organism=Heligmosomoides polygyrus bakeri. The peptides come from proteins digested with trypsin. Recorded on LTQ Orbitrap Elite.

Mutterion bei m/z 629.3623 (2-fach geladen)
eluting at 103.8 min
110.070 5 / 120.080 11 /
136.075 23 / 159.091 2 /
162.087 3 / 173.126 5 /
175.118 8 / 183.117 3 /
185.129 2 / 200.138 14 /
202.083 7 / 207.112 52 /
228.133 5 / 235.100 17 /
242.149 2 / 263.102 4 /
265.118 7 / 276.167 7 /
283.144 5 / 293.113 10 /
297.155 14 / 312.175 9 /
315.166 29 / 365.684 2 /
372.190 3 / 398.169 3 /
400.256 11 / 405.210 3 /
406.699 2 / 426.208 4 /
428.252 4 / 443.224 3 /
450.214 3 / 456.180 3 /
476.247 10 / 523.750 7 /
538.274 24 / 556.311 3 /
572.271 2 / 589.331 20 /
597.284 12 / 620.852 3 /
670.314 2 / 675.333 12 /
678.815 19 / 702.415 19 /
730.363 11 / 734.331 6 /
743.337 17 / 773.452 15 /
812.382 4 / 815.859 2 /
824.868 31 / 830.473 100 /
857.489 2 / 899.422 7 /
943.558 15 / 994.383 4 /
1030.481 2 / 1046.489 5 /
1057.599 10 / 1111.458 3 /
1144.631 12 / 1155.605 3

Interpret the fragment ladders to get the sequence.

Since the precursor at m/z 629.3623 has charge 2+, its neutral mass is 1256.710 Da.

Here is the y series, read from the C-terminus and starting from water plus a proton (19.018):
y1 175.118: +156.100 = R
y2 276.167: +101.049 = T
y3 405.210: +129.043 = E
y4 476.247: +71.037 = A
y5 589.331: +113.084 = L/I
y6 702.415: +113.084 = L/I
y7 773.452: +71.037 = A
y8 830.473: +57.021 = G
y9 943.558: +113.085 = L/I
y10 1057.599: +114.041 = N
y11 1144.631: +87.032 = S
Going from the last y ion to the whole peptide (MH+): 113.09 = L/I

b series, N-terminal end first, starting from the mass of a proton (1.007):
b? 315.166: +314.159 = a gap, perhaps K + W
b? 428.252: +113.086 = L/I
b? 556.311: +128.059 = a gap, perhaps Q, or A + G

The peptide comes out as ISNIGAILAETR, calculated mass 1256.709 Da. The masses do not tell L from I, so that choice is not read from the ladders.

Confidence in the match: 99%
Fragment annotation: y8 (830.47), b3 (315.17), y5 (589.33), y6 (702.42), y7 (773.45), y9 (943.56), b3-H2O (297.16), int. NI-CO (200.14), y11 (1144.63), a4 (400.26), y4 (476.25), y10 (1057.60), y1 (175.12), y2 (276.17), int. SN (202.08), int. NI (228.13), b4 (428.25), y3 (405.21), b6 (556.31), precursor-NH3²⁺ (620.85), int. SNIG (372.19), int. AI (185.13), int. IGA (242.15)